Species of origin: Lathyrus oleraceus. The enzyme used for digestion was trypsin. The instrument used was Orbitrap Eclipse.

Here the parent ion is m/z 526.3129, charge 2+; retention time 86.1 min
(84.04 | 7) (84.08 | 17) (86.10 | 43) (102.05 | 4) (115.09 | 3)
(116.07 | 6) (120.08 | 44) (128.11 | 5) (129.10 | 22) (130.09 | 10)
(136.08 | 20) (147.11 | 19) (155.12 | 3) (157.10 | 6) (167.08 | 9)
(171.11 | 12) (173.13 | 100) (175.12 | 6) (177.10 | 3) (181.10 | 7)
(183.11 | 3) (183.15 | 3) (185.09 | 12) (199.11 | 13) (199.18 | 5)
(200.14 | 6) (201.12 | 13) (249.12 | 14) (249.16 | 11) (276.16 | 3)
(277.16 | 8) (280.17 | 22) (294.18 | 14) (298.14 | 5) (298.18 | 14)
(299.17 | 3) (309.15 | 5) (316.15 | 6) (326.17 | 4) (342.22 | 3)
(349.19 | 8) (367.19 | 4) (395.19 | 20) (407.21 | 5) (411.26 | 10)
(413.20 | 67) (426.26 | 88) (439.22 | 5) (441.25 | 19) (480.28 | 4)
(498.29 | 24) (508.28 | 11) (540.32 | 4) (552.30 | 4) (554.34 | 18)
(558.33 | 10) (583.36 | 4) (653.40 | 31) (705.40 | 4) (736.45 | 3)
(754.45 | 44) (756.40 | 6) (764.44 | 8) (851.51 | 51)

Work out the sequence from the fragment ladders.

The precursor's neutral mass is 1050.611 Da, given m/z 526.3129 and charge 2+.

y series, reading in from the C-terminus, initial value water plus a proton (19.018):
y1 147.11: +128.09 = K
y2 294.18: +147.07 = F
y3 441.25: +147.07 = F
y4 554.34: +113.09 = L/I
y5 653.40: +99.06 = V
y6 754.45: +101.05 = T
y7 851.51: +97.06 = P
Spacing between the final y ion and MH+: 200.11 = a mass that would fit L/I + S, or T + V

b series, read from the N-terminus, starting from a proton (1.007):
b2 201.12: +200.11 = a mass that would fit L/I + S, or T + V
b3 298.18: +97.06 = P
b5 498.29: +200.11 = a mass that would fit L/I + S, or T + V

Putting the steps together: [gap 200.11]PTVLFFK. This is not a full sequence. Each L may be isoleucine.

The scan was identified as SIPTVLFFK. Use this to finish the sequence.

200.11 Da is SI, whose residues add up to 200.116.
The whole peptide comes to 1050.611 Da, against 1050.611 measured.

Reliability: 0.90
Could also be: SIPTVIFFK [0.10]
Peaks accounted for for the leading candidate:
173.13	a2
426.26	y7^2+
851.51	y7
120.08	imm(F)
754.45	y6
86.10	imm(L/I)
653.40	y5
498.29	b5
129.10	y1-18
280.17	b3-18
441.25	y3
147.11	y1
554.34	y4
84.08	imm(K-17)
298.18	b3
294.18	y2
201.12	b2
199.11	int(PT)
171.11	int(PT-28)
130.09	y1-17
411.26	int(IPTV)
558.33	int(PTVLF)
277.16	y2-17
181.10	int(PT-18)
480.28	b5-18
705.40	int(PTVLFF)
183.11	b2-18
736.45	y6-18